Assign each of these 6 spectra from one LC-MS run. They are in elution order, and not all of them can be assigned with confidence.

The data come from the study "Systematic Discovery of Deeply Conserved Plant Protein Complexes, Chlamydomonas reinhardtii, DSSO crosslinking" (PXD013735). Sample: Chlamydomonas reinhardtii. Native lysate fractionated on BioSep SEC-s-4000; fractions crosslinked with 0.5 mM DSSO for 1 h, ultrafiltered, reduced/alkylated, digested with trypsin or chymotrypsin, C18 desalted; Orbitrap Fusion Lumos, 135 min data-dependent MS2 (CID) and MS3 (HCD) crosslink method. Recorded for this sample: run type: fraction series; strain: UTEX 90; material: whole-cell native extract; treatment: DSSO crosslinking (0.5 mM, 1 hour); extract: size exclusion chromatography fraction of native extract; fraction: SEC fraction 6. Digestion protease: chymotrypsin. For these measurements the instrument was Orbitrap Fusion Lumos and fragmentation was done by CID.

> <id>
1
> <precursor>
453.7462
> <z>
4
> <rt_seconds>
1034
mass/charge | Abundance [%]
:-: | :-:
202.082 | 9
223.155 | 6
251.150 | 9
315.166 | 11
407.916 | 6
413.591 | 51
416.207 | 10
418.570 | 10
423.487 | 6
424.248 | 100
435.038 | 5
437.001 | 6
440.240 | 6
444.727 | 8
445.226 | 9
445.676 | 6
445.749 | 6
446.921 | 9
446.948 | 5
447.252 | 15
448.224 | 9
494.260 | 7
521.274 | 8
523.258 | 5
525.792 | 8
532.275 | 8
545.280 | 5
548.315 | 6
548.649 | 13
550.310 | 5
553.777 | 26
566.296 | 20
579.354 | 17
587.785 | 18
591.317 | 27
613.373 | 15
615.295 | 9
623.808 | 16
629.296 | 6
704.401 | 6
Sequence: HLLGQEGPKTKEPSKY
Estimated confidence: 60%
Runners-up: none in contention
Peak identities: 623.81 y11-NH3^2 | 251.15 b2 | 521.27 y14^3 | 494.26 y4 | 440.24 b12^3 | 223.16 a2

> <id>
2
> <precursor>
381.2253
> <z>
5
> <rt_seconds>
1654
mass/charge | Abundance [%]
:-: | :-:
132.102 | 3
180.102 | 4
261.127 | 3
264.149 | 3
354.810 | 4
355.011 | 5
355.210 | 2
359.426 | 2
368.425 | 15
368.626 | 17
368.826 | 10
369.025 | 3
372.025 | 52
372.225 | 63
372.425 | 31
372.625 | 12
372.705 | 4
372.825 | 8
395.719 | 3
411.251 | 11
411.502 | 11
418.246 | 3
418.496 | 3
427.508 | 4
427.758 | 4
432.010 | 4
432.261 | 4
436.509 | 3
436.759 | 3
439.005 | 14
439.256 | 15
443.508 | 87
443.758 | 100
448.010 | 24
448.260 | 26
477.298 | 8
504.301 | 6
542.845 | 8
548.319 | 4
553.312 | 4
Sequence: LM[Oxidation]IKGC[Carbamidomethyl]VPGTKKRAITL
Estimated confidence: 60%
Runners-up: none in contention
Peak identities: 368.63 prec-CH4SO^5 iso1 | 368.43 prec-CH4SO^5 | 368.83 prec-CH4SO^5 iso2 | 542.85 y10^2 | 369.03 prec-CH4SO^5 iso3 | 132.10 y1 | 261.13 b2

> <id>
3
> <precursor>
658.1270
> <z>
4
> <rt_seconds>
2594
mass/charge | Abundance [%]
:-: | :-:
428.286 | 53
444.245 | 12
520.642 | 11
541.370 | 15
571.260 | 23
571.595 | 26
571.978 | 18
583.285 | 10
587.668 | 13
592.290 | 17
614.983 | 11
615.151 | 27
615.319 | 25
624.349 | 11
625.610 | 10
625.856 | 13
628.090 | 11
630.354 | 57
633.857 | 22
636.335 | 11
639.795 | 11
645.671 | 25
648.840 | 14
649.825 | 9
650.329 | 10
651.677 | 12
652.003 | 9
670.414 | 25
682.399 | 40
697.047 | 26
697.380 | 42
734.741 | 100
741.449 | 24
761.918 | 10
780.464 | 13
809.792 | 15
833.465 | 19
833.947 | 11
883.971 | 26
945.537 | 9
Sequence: AVPRRRSGLAEAVPVGGSQAELPKAL
Estimated confidence: 90%
Runners-up: none in contention
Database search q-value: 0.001
Peak identities: 734.74 b22^3 | 630.35 b19^3 | 428.29 y4 | 697.38 b21^3 iso1 | 682.40 b13^2 | 697.05 b21^3 | 670.41 y6 | 741.45 y7 | 633.86 y13^2 | 833.47 b25^3 | 541.37 y5 | 809.79 b24^3 | 587.67 b18^3 | 780.46 b15^2 | 624.35 b12-NH3^2 | 520.64 b15^3

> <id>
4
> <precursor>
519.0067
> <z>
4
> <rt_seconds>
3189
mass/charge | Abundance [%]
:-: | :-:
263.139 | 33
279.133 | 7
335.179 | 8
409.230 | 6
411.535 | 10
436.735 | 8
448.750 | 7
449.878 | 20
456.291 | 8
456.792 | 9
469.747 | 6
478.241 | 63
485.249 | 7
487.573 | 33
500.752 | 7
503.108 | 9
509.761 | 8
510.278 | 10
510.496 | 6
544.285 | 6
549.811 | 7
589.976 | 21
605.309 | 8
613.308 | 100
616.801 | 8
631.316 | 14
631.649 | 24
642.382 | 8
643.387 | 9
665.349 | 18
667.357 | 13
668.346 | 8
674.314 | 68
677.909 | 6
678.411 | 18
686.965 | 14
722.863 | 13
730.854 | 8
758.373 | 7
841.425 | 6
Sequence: VTKDDERM[Oxidation]LQDIQRFY
Estimated confidence: 90%
Runners-up: none in contention
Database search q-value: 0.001
Peak identities: 613.31 y4 | 674.31 b11^2 | 487.57 b12^3 | 631.65 b15^3 iso1 | 449.88 b11^3 | 631.32 b15^3 | 411.54 b10^3 | 616.80 b10^2 | 730.85 b12^2 | 485.25 y3 | 841.43 y6

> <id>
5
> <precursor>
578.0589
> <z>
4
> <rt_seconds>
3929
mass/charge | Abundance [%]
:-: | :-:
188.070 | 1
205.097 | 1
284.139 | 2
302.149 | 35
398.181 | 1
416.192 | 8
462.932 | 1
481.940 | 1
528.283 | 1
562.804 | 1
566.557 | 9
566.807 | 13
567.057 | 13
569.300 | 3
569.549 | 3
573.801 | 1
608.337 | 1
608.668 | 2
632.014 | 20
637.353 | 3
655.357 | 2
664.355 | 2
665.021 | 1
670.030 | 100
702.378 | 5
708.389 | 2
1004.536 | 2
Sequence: VAQHAATGKGPIAALGEHLANPW
Estimated confidence: 90%
Runners-up: none in contention
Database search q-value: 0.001
Peak identities: 670.03 b21^3 | 302.15 y2 | 632.01 b20^3 | 416.19 y3 | 702.38 b22^3 | 637.35 b14^2 | 284.14 y2-H2O | 1004.54 b21^2 | 608.67 b19^3 iso1 | 462.93 b15^3 | 573.80 prec-NH3^4 | 481.94 b16^3 | 205.10 y1 | 608.34 b19^3 | 398.18 y3-H2O

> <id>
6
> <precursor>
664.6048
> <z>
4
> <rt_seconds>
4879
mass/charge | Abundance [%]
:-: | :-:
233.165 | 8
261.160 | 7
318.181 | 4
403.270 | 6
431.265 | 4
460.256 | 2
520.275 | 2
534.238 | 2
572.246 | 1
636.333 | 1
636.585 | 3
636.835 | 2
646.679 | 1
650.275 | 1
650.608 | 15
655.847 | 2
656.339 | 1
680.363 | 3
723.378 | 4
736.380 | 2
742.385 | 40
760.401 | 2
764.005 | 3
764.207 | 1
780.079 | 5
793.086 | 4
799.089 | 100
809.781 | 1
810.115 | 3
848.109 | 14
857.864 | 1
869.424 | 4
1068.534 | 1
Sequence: IFGIGETTAQTILRDTGVENKKTY
Estimated confidence: 90%
Runners-up: none in contention
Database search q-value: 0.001
Peak identities: 799.09 y22^3 | 742.39 y20^3 | 848.11 y23^3 | 233.17 a2 | 261.16 b2 | 403.27 a4 | 780.08 y21^3 | 318.18 b3 | 431.27 b4 | 723.38 y19^3 | 680.36 y18^3 | 520.28 y9^2 | 636.33 y5-NH3 | 646.68 y17^3